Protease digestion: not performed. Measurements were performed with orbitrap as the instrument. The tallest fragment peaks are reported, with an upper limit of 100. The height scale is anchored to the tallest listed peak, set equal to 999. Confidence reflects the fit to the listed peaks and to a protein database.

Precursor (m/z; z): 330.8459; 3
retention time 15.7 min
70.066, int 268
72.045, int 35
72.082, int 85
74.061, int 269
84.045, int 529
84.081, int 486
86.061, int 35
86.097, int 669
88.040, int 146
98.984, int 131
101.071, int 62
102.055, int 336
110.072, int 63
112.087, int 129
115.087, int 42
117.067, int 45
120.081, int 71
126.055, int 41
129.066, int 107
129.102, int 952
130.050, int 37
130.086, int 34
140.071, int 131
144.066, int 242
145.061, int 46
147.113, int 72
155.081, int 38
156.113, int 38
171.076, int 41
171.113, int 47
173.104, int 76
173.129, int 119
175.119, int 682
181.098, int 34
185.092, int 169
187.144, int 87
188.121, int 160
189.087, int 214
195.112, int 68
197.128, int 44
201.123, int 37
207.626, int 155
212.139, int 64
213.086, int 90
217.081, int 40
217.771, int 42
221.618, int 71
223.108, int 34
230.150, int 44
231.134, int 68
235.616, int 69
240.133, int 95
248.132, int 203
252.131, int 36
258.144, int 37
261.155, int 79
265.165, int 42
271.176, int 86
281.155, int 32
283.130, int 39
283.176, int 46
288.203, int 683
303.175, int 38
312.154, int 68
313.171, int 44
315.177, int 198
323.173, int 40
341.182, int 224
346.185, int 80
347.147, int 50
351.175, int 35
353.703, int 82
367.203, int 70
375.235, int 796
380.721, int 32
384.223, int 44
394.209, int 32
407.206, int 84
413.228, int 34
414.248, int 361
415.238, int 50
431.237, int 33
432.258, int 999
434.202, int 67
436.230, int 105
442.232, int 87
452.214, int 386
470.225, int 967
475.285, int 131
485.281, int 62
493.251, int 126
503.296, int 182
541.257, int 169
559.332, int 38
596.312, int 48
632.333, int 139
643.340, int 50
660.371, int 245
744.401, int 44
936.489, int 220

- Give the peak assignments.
  imm. T 74.061 | imm. E-H2O 84.045 | imm. K-NH3 84.081 | imm. L/I 86.097 | int(AG-CO) 101.071 | a1 102.055 | imm. R-NH3 112.087 | int(GS-CO) 117.067 | int(AG) 129.066 | int(GS) 145.061 | int(SL-CO) 173.129 | y1 175.119 | y3++ 188.121 | int(SL) 201.123 | y4-H2O++ 207.626 | int(TK-H2O) 212.139 | b2-H2O 213.086 | int(TK) 230.150 | b4-H2O++ 235.616 | int(KE-H2O) 240.133 | int(KE) 258.144 | y2-NH3 271.176 | y2 288.203 | b3-H2O 341.182 | y3 375.235 | y7++ 380.721 | y4-H2O 414.248 | y8++ 431.237 | y4 432.258 | b4-H2O 470.225 | y5-H2O 485.281 | y5 503.296 | b5-H2O 541.257 | y6 632.333

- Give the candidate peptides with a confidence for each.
  ETKEAGSLR
Chance of being right: 0.99

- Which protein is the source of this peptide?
  Lysine-specific demethylase 3B (KDM3B, Q7LBC6), residues 1236 to 1244.

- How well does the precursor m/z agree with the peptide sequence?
  The expected m/z is 330.8453, making the error +1.7 ppm.

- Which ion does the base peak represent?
  Assignment for m/z 432.258: y4, i.e. the last 4 residues (GSLR), charge 1+.

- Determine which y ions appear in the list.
  y1, y2, y3, y4, y5, y6, y7 and y8.